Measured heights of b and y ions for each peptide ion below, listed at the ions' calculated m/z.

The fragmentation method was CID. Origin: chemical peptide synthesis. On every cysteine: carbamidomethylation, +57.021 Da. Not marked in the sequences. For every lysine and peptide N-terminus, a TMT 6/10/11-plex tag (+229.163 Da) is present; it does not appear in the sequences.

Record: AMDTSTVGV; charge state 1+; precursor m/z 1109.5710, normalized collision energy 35
mz 432.2478; height 40; label b2
mz 547.2748; height 420; label b3
mz 648.3224; height 90; label b4
mz 735.3544; height 390; label b5
mz 809.3710; height 20; label y8
mz 836.4022; height 529; label b6
mz 935.4705; height 979; label b7
mz 992.4920; height 999; label b8

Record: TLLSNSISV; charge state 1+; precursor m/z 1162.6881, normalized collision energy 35
mz 331.2179; height 20; label b1
mz 444.3019; height 160; label b2
mz 557.3860; height 290; label b3
mz 644.4180; height 160; label b4
mz 758.4610; height 280; label b5
mz 832.4775; height 10; label y8
mz 845.4930; height 709; label b6
mz 958.5771; height 999; label b7
mz 1045.6091; height 659; label b8

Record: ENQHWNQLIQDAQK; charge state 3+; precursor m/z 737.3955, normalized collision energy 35
mz 359.2128; height 20; label b1
mz 369.6902; height 40; label b4^2+
mz 376.2757; height 140; label y1
mz 409.7321; height 10; label y5^2+
mz 462.7299; height 40; label b5^2+
mz 473.2557; height 60; label b2
mz 504.3343; height 160; label y2
mz 519.7513; height 110; label b6^2+
mz 575.3714; height 340; label y3
mz 583.7806; height 689; label b7^2+
mz 586.8455; height 10; label y8^2+
mz 601.3143; height 80; label b3
mz 640.3227; height 999; label b8^2+
mz 643.8669; height 10; label y9^2+
mz 690.3984; height 300; label y4
mz 696.8647; height 599; label b9^2+
mz 738.3732; height 20; label b4
mz 760.8940; height 280; label b10^2+
mz 805.4360; height 20; label y11^2+
mz 818.4570; height 869; label y5
mz 853.9260; height 260; label b12^2+
mz 917.9553; height 180; label b13^2+
mz 924.4525; height 70; label b5
mz 926.4868; height 20; label y13^2+
mz 931.5410; height 280; label y6
mz 1038.4955; height 30; label b6
mz 1044.6251; height 80; label y7
mz 1166.5541; height 20; label b7
mz 1172.6836; height 20; label y8
mz 1279.6381; height 10; label b8
mz 1286.7266; height 30; label y9
mz 1392.7222; height 20; label b9

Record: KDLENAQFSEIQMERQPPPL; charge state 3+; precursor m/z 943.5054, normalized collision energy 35
mz 326.2074; height 40; label y3
mz 351.7312; height 20; label b2^2+
mz 423.2602; height 120; label y4
mz 472.7945; height 10; label b4^2+
mz 529.8160; height 10; label b5^2+
mz 551.3188; height 10; label y5
mz 565.3345; height 20; label b6^2+
mz 587.4281; height 20; label b1
mz 629.3638; height 50; label b7^2+
mz 702.4550; height 60; label b2
mz 707.4199; height 40; label y6
mz 746.4140; height 50; label b9^2+
mz 810.9353; height 90; label b10^2+
mz 836.4625; height 50; label y7
mz 867.4774; height 110; label b11^2+
mz 931.5067; height 20; label b12^2+
mz 967.5030; height 40; label y8
mz 997.0269; height 50; label b13^2+
mz 1061.5482; height 70; label b14^2+
mz 1095.5615; height 50; label y9
mz 1139.5988; height 180; label b15^2+
mz 1203.6281; height 999; label b16^2+
mz 1208.6456; height 20; label y10
mz 1252.1544; height 130; label b17^2+
mz 1257.7203; height 20; label b7
mz 1337.6882; height 20; label y11
mz 1424.7202; height 20; label y12

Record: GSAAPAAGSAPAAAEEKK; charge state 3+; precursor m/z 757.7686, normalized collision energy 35
mz 287.1917; height 10; label b1
mz 367.2704; height 100; label y2^2+
mz 374.2237; height 80; label b2
mz 376.2757; height 70; label y1
mz 431.7917; height 130; label y3^2+
mz 445.2608; height 180; label b3
mz 496.3130; height 70; label y4^2+
mz 516.2979; height 470; label b4
mz 531.8316; height 80; label y5^2+
mz 567.3502; height 100; label y6^2+
mz 602.8687; height 10; label y7^2+
mz 613.3507; height 40; label b5
mz 651.3951; height 869; label y8^2+
mz 684.3878; height 260; label b6
mz 686.9136; height 70; label y9^2+
mz 730.4297; height 60; label y10^2+
mz 733.5336; height 100; label y2
mz 794.4590; height 190; label y12^2+
mz 812.4464; height 50; label b8
mz 829.9775; height 50; label y13^2+
mz 862.5762; height 80; label y3
mz 878.5039; height 999; label y14^2+
mz 899.4784; height 110; label b9
mz 914.0225; height 110; label y15^2+
mz 948.5150; height 50; label b17^2+
mz 949.5410; height 170; label y16^2+
mz 970.5155; height 310; label b10
mz 991.6188; height 120; label y4
mz 993.0570; height 50; label y17^2+
mz 1062.6559; height 160; label y5
mz 1133.6930; height 130; label y6
mz 1138.6053; height 30; label b12
mz 1204.7301; height 40; label y7
mz 1209.6425; height 30; label b13
mz 1280.6797; height 10; label b14
mz 1301.7830; height 240; label y8
mz 1372.8201; height 10; label y9
mz 1409.7222; height 20; label b15
mz 1459.8521; height 10; label y10
mz 1516.8735; height 20; label y11
mz 1538.7648; height 20; label b16

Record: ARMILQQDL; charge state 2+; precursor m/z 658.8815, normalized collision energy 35
mz 375.1874; height 10; label y3
mz 407.7622; height 10; label b5^2+
mz 457.3084; height 20; label b2
mz 471.7914; height 60; label b6^2+
mz 535.8207; height 170; label b7^2+
mz 593.3342; height 999; label b8^2+
mz 701.4330; height 30; label b4
mz 814.5170; height 50; label b5
mz 942.5756; height 60; label b6
mz 1070.6342; height 10; label b7

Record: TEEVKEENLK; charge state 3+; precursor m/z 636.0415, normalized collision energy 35
mz 188.6415; height 10; label y1^2+
mz 245.1835; height 10; label y2^2+
mz 302.2050; height 20; label y3^2+
mz 331.2179; height 210; label b1
mz 366.7263; height 20; label y4^2+
mz 376.2757; height 859; label y1
mz 431.2476; height 20; label y5^2+
mz 460.2605; height 490; label b2
mz 489.3598; height 360; label y2
mz 523.3184; height 539; label b5^2+
mz 587.8396; height 649; label b6^2+
mz 589.3031; height 529; label b3
mz 603.4027; height 999; label y3
mz 609.8765; height 659; label y6^2+
mz 652.3609; height 799; label b7^2+
mz 659.4108; height 949; label y7^2+
mz 688.3715; height 210; label b4
mz 709.3824; height 490; label b8^2+
mz 723.9321; height 719; label y8^2+
mz 732.4453; height 450; label y4
mz 765.9244; height 270; label b9^2+
mz 788.4534; height 480; label y9^2+
mz 861.4879; height 250; label y5
mz 1045.6294; height 20; label b5
mz 1174.6720; height 30; label b6
mz 1218.7458; height 30; label y6
mz 1303.7146; height 40; label b7
mz 1575.8994; height 20; label y9

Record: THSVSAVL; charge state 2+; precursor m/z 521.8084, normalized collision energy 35
mz 231.1703; height 30; label y2
mz 327.6923; height 70; label b4^2+
mz 371.2083; height 80; label b5^2+
mz 389.2395; height 20; label y4
mz 406.7268; height 799; label b6^2+
mz 456.2610; height 999; label b7^2+
mz 468.2768; height 20; label b2
mz 555.3088; height 10; label b3
mz 654.3773; height 70; label b4
mz 741.4092; height 20; label b5
mz 812.4464; height 90; label b6

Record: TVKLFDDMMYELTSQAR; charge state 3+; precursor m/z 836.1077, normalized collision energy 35
mz 331.2179; height 20; label b1
mz 394.2757; height 50; label b3^2+
mz 430.2863; height 30; label b2
mz 450.8178; height 80; label b4^2+
mz 461.2467; height 20; label y4
mz 524.3520; height 50; label b5^2+
mz 562.2944; height 80; label y5
mz 581.8654; height 410; label b6^2+
mz 639.3789; height 999; label b7^2+
mz 675.3784; height 150; label y6
mz 704.8992; height 340; label b8^2+
mz 770.4194; height 330; label b9^2+
mz 787.5442; height 40; label b3
mz 804.4210; height 330; label y7
mz 851.9510; height 130; label b10^2+
mz 900.6282; height 10; label b4
mz 916.4724; height 340; label b11^2+
mz 967.4843; height 160; label y8
mz 973.0144; height 130; label b12^2+
mz 1023.5382; height 50; label b13^2+
mz 1039.0184; height 50; label y15^2+
mz 1047.6967; height 10; label b5
mz 1067.0542; height 10; label b14^2+
mz 1088.5526; height 50; label y16^2+
mz 1098.5248; height 80; label y9
mz 1131.0835; height 40; label b15^2+
mz 1162.7236; height 20; label b6
mz 1166.6021; height 90; label b16^2+
mz 1229.5653; height 250; label y10
mz 1277.7506; height 10; label b7
mz 1344.5923; height 180; label y11
mz 1408.7910; height 10; label b8
mz 1459.6191; height 30; label y12
mz 1606.6876; height 10; label y13

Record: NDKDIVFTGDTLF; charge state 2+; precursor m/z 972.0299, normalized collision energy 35
mz 344.2131; height 20; label b1
mz 459.2401; height 150; label b2
mz 572.3423; height 230; label b6^2+
mz 645.8765; height 240; label b7^2+
mz 653.3141; height 20; label y6
mz 696.4004; height 190; label b8^2+
mz 724.9111; height 100; label b9^2+
mz 782.4246; height 999; label b10^2+
mz 800.3825; height 50; label y7
mz 816.4980; height 40; label b3
mz 832.9484; height 559; label b11^2+
mz 889.4905; height 699; label b12^2+
mz 899.4509; height 30; label y8
mz 931.5249; height 320; label b4
mz 1012.5350; height 10; label y9
mz 1044.6090; height 120; label b5
mz 1143.6774; height 250; label b6
mz 1290.7458; height 130; label b7
mz 1391.7935; height 20; label b8
mz 1448.8149; height 10; label b9
mz 1484.8198; height 90; label y11
mz 1563.8419; height 20; label b10

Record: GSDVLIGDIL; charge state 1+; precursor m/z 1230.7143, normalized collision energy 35
mz 489.2506; height 240; label b3
mz 588.3190; height 160; label b4
mz 701.4031; height 300; label b5
mz 814.4872; height 350; label b6
mz 871.5087; height 80; label b7
mz 986.5356; height 999; label b8
mz 1099.6196; height 420; label b9